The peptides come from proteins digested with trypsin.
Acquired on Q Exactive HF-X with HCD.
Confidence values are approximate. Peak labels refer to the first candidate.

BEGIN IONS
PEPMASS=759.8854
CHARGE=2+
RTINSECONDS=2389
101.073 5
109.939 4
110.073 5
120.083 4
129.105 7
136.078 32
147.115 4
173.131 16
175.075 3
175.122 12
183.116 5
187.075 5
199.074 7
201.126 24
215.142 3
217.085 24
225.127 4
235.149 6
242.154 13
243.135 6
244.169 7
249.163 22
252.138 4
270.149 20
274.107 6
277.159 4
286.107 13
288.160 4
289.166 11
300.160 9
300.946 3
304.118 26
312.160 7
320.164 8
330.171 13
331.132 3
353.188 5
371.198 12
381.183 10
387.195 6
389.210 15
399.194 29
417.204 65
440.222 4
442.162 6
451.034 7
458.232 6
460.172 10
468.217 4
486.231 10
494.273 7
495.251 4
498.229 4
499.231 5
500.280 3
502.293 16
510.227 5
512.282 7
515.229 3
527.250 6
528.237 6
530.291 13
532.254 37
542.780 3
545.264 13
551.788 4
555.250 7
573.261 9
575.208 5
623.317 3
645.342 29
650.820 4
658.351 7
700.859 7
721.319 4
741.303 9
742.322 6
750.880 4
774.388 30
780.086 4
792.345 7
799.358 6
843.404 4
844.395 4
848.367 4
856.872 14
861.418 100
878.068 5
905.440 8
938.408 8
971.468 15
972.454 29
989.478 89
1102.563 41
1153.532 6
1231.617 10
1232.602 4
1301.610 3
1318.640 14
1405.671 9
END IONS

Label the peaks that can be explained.
immonium Q 101.07, a2 173.13, int. SS 175.08, y1 175.12, b2-H2O 183.12, int. SE-H2O 199.07, b2 201.13, int. EI-CO 215.14, int. SE 217.09, int. EI-H2O 225.13, int. IQ 242.15, int. EI 243.14, b3-H2O 270.15, int. SSE-H2O 286.11, b3 288.16, y2 289.17, int. SSE 304.12, int. SEI-H2O 312.16, int. SEI 330.17, int. EIQ-H2O 353.19, int. EIQ 371.20, a4 389.21, b4-H2O 399.19, b4 417.20, int. SEIQ 458.23, a5 502.29, b5-H2O 512.28, y4-NH3 515.23, b5 530.29, y4 532.25, y9-H2O(2+) 542.78, y9(2+) 551.79, y5 645.34, y11-H2O(2+) 650.82, b6 658.35, precursor-H2O(2+) 750.88, y6 774.39, y7-H2O 843.40, y7-NH3 844.40, y7 861.42, y8-H2O 971.47, y8-NH3 972.45, y8 989.48, y9 1102.56, y10 1231.62, y11-NH3 1301.61, y11 1318.64, y12 1405.67

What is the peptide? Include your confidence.
ISSEIQSEIDQNR
P(correct): 99%

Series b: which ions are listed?
b2, b3, b4, b5 and b6.

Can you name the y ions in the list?
y1, y2, y4, y5, y6, y7, y8, y9, y10, y11 and y12.

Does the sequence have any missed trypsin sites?
Missed cleavages: none.